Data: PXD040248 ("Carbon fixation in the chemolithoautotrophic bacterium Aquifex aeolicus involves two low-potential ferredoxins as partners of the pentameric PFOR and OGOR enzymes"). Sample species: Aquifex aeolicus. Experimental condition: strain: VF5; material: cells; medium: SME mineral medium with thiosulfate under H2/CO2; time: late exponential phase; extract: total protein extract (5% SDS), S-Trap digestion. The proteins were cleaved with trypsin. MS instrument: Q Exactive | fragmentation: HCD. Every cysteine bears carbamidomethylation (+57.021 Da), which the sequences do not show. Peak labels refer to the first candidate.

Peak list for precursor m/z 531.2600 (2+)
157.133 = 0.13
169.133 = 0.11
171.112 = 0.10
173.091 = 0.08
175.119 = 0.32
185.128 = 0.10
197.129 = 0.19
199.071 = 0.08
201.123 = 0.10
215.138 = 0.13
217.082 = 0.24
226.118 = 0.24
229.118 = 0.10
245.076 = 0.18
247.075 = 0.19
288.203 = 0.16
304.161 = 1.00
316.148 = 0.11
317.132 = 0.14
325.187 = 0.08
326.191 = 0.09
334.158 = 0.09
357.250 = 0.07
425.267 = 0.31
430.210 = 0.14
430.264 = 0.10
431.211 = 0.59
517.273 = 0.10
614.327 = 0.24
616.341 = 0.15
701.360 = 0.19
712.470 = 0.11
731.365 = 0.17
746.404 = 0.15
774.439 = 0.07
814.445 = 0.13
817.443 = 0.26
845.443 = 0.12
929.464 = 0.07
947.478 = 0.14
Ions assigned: y1 175.119, y5 614.327, b2 247.075, y6 701.360, y7 814.445, y4 517.273, y8 929.464
Rank 1: MDLSPENVR isolated at M+1, probability 0.90; alternatively DEASEELLR, probability 0.10
Another sequence also explains some of the peaks.
Modifications: none; Calculated monoisotopic mass: 1059.5019 Da; Matched intensity: 18%; Residues the ladder does not order: E6-V8